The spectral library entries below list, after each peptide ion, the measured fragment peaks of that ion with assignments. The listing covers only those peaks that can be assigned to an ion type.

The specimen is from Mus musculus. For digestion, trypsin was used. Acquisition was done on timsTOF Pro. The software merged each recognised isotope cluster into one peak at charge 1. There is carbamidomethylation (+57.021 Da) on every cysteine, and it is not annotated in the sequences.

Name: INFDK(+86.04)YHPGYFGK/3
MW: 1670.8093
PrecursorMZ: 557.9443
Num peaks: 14
375.198 11 b3
403.201 12 y7²⁺
484.737 20 y8²⁺
661.315 12 b10²⁺
668.339 61 y6
687.325 30 b5-NH3
805.406 32 y7
968.468 11 y8
1182.596 83 y9
1297.621 193 y10
1444.692 601 y11
1540.707 89 y12-H2O
1558.740 510 y12
1671.821 999 prec
How sure: good, 90%

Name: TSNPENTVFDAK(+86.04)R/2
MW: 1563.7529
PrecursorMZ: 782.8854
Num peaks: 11
460.288 14 y3
643.272 11 b6
722.379 60 y5
727.295 11 b7-NH3
821.451 22 y6
843.388 35 b8
1036.544 24 y8
1165.589 11 y9
1262.642 201 y10
1376.680 113 y11
1564.761 999 prec
How sure: good, 90%